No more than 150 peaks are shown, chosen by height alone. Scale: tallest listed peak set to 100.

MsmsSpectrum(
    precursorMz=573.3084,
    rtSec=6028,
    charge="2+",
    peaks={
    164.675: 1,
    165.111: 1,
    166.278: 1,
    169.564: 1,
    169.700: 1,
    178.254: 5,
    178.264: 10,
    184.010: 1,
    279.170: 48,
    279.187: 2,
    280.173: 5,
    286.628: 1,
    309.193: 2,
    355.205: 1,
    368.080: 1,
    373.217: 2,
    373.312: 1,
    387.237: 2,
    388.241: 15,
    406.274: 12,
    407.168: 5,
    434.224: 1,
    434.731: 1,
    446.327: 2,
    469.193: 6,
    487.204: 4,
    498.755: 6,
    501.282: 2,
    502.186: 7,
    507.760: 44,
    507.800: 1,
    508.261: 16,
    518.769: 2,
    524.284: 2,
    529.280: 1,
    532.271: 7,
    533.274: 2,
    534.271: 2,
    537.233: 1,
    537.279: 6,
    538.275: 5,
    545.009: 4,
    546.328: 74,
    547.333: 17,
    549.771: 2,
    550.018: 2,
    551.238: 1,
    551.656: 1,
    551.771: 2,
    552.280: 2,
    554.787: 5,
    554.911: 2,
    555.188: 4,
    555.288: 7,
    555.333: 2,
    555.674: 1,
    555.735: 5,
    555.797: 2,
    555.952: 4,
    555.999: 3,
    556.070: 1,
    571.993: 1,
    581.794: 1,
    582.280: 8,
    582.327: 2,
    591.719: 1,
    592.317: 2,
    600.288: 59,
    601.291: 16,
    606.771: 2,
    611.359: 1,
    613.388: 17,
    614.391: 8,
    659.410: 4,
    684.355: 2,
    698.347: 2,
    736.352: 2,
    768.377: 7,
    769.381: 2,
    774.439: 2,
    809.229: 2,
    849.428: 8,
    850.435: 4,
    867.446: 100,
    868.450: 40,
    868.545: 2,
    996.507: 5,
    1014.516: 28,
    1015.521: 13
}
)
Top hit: EELDLPAVFL
Match confidence: 99%
Other contenders: none
Modifications: none
Calculated mass: 1144.6016 Da
Precursor mass error: +0.6 ppm
Intensity explained: 63%
Backbone bonds with an ion: 6 of 9
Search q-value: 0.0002
Source protein: Farnesyl pyrophosphate synthase (FDPS, P14324)
Position in protein: 372-381
Protein's organism: Homo sapiens
Order not fixed by the main ion series: E1-L3, P6-A7
Annotated peaks: b8 = 867.446, y5 = 546.328, b5 = 600.288, y2 = 279.170, b8 isotope = 868.450, b9 = 1014.516, y5 isotope = 547.333, b5 isotope = 601.291, b9 isotope = 1015.521, b5-H2O = 582.280, b8-H2O = 849.428, b7 = 768.377, b4-H2O = 469.193, y2 isotope = 280.173, b9-H2O = 996.507, b4 = 487.204, y6 = 659.410, b8-H2O isotope = 850.435, b7 isotope = 769.381, y7 = 774.439

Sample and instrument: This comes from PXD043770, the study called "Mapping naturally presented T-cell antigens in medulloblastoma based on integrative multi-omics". Sample: Homo sapiens. The sample: material: brain tumor tissue; clinical group: medulloblastoma; extract: HLA class I immunoprecipitation (W6/32). Digestion: none; peptides measured without protease treatment. These are CID spectra acquired on Orbitrap Fusion Lumos.